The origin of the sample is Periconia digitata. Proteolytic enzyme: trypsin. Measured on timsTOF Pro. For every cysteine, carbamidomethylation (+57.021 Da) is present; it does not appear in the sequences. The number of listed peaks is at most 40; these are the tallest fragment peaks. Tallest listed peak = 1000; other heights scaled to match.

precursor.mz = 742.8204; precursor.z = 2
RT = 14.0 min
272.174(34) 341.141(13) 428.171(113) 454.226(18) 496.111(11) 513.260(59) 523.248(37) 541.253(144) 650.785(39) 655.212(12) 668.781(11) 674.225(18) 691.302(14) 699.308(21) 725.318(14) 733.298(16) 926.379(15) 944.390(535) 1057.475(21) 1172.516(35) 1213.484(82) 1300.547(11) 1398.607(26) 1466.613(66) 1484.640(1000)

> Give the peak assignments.
y2 at 272.174 | internal PQD at 341.141 | b4 at 428.171 | internal PQDI at 454.226 | b5-H2O at 523.248 | b5 at 541.253 | y11(2+) at 650.785 | y12(2+) at 699.308 | y8-H2O at 926.379 | y8 at 944.390 | y9 at 1057.475 | y10 at 1172.516 | b11 at 1213.484 | y11 at 1300.547 | prec at 1484.640

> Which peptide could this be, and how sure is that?
SPQDIPSEEDDPR - confident

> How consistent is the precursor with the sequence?
The calculated m/z comes out at 742.8286, for an error of -11.1 ppm.

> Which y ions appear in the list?
y2, y8, y9, y10, y11 and y12.

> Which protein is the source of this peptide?
WD40 repeat-like protein (PDIGIT_LOCUS8707, A0A9W4UJY9), residues 6 to 18.

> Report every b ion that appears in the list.
b4, b5 and b11.